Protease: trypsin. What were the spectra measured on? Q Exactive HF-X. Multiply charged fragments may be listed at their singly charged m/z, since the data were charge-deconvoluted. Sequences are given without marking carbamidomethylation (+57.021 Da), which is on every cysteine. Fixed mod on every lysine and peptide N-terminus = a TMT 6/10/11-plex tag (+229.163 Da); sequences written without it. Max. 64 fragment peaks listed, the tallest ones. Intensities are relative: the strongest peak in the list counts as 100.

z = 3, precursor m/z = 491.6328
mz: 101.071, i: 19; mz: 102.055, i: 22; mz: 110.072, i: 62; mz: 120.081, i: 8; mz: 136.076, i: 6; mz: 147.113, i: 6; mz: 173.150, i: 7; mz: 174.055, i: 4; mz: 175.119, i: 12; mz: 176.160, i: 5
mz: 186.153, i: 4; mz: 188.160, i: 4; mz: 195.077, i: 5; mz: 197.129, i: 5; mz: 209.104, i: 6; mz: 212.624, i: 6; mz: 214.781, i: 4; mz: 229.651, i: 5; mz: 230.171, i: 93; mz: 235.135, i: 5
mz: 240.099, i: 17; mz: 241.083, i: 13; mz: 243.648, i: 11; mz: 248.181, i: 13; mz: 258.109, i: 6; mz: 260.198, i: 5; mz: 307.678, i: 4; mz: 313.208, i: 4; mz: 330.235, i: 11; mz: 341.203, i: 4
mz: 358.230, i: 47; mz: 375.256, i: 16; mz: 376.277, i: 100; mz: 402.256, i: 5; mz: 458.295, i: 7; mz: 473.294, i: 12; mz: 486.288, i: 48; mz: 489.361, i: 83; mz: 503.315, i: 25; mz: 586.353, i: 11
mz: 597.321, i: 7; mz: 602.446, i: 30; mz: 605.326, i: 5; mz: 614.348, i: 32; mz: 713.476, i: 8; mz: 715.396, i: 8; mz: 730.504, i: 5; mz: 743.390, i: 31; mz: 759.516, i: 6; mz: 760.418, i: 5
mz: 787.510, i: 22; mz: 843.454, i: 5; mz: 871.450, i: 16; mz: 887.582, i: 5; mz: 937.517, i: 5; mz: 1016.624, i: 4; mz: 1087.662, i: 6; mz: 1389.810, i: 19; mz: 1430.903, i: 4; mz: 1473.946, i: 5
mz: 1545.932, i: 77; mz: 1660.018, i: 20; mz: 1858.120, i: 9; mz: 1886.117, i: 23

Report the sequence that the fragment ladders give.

The 3+ precursor at m/z 491.6328 corresponds to a neutral mass of 1471.877 Da.

Start at 19.018 (water plus a proton) and follow the y series from the C-terminus:
y1 376.277: +357.259 = K(+229.16)
y2 489.361: +113.084 = L/I
y3 602.446: +113.085 = L/I
y4 730.504: +128.058 = Q
The last y ion falls 742.38 short of MH+, which corresponds to a stretch that the mass alone does not identify

Starting from a proton (1.007), the b series reads from the N-terminus:
b1 358.230: +357.223 = Q with the terminal +229.16
b2 486.288: +128.058 = Q
b3 614.348: +128.060 = Q
b4 743.390: +129.042 = E
b5 871.450: +128.060 = Q
Interval from the last b ion to the full peptide (MH+ less H2O): 583.42 = a stretch that the mass alone does not identify

The peptide matched here is QQQEQLLK; its mass is calculated as 1471.876 Da. The steps do not tell L from I, so the letters chosen there are not shown by the ladders.

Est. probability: 99%
Peak identities: y1 +K 376.28; y2 +L 489.36; y3 +L 602.45; y4 +Q 730.50; b1 +Q 358.23; b2 +Q 486.29; b3 +Q 614.35; b4 +E 743.39; b5 +Q 871.45; y4-NH3 713.48; b3-NH3 597.32; a1 330.24; a2 458.30; a3 586.35; a4 715.40; a5 843.45; internal-QE-H2O 240.10; internal-QE 258.11; imm. Q 101.07; imm. E 102.06; tag ion 230.17